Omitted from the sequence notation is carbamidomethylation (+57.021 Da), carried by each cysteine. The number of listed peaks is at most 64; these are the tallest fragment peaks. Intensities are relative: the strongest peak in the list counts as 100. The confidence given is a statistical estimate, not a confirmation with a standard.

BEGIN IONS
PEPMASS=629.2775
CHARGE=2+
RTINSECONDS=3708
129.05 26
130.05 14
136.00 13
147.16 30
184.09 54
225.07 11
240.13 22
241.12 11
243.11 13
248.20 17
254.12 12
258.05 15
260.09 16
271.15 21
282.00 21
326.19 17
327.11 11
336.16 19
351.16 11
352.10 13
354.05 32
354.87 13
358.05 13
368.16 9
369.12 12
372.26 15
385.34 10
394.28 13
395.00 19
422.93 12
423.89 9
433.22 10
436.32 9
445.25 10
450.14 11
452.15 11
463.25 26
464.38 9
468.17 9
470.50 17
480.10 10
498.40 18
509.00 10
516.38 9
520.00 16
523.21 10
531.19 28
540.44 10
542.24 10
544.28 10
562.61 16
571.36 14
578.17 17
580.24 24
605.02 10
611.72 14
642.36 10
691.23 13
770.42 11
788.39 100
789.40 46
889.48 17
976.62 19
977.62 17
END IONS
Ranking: {"S(+79.97)GGSTPLDSQTK": "95%"}
Modified residues: phosphorylation on S1
Bonds covered: 9 of 11
Source protein: Bud neck protein 5 (BNI5, P53890)
Protein positions: 270-281
Taxon: Saccharomyces cerevisiae
Neutral mass: 1256.540 Da
Order taken from the database: S1-G2, S9-Q10
Ions assigned: 147.16 -> y_1, 248.20 -> y_2, 463.25 -> y_4, 578.17 -> y_5, 691.23 -> y_6, 788.39 -> y_7, 889.48 -> y_8, 976.62 -> y_9, 225.07 -> b_2, 282.00 -> b_3, 369.12 -> b_4, 770.42 -> y_7-18, 184.09 -> b_3-98, 271.15 -> b_4-98, 351.16 -> b_4-18, 372.26 -> b_5-98, 452.15 -> b_5-18, 254.12 -> a_3, 445.25 -> y_4-18 or y_8(2+), 464.38 -> y_4+i, 789.40 -> y_7+i

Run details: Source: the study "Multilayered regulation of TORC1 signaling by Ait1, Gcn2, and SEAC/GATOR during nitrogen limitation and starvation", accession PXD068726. This one is from Saccharomyces cerevisiae. Enzyme used for proteolysis: trypsin. The instrument used was Orbitrap Fusion Lumos. Fragment tolerance: 0.5 m/z.